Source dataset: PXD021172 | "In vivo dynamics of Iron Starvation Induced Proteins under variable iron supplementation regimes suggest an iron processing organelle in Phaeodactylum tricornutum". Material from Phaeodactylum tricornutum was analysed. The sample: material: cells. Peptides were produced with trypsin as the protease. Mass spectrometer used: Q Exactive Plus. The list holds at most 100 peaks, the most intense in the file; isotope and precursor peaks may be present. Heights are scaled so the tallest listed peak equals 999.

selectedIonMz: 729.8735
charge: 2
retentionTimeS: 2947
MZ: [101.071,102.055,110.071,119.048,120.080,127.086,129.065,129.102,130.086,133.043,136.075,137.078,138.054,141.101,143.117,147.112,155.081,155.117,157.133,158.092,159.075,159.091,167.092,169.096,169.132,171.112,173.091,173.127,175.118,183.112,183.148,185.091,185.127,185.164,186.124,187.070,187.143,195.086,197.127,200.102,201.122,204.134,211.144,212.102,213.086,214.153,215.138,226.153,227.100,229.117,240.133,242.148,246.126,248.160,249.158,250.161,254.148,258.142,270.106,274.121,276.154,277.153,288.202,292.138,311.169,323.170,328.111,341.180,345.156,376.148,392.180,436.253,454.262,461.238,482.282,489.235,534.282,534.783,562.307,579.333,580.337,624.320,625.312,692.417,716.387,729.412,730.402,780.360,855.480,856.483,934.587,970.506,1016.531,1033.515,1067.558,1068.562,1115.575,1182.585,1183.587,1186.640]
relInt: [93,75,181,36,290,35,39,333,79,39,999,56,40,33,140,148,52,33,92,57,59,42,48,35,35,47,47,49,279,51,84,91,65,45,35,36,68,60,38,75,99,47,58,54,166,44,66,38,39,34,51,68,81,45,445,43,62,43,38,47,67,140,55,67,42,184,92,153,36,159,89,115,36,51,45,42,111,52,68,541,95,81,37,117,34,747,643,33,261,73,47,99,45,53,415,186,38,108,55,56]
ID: YLDPDYLPH(cam)LR (0.90)
Modifications: carbamidomethylation on H9
Molecular formula: C68H99N17O19
Calculated monoisotopic mass: 1457.7303 Da
Protein's organism: Phaeodactylum tricornutum
Observed mass: 1457.732 Da
Order not fixed by the main ion series: Y1-L2
Fragment ions:
- y1, 175.12
- y2, 288.20
- y3, 482.28
- y4, 579.33
- y5, 692.42
- y6, 855.48
- y7, 970.51
- y8, 1067.56
- y8 2+, 534.28
- y9, 1182.59
- b2, 277.15
- b3, 392.18
- b4, 489.24
- y1-NH3, 158.09
- y4-NH3, 562.31
- a2, 249.16
- a4, 461.24
- int(LP-CO), 183.15
- int(DP-CO), 185.09
- int(LD-CO), 201.12
- int(LP), 211.14
- int(DP), 213.09
- int(LD), 229.12
- int(PH(cam)), 292.14
- int(DPD), 328.11
- int(PDY), 376.15
- int(PDYLPH(cam)), 780.36
- H immonium, 110.07
- Y immonium, 136.08
- Y immonium 13C, 137.08
- a2 13C, 250.16
- y8 2+ 13C, 534.78
- y4 13C, 580.34
- y6 13C, 856.48
- y8 13C, 1068.56
- y9 13C, 1183.59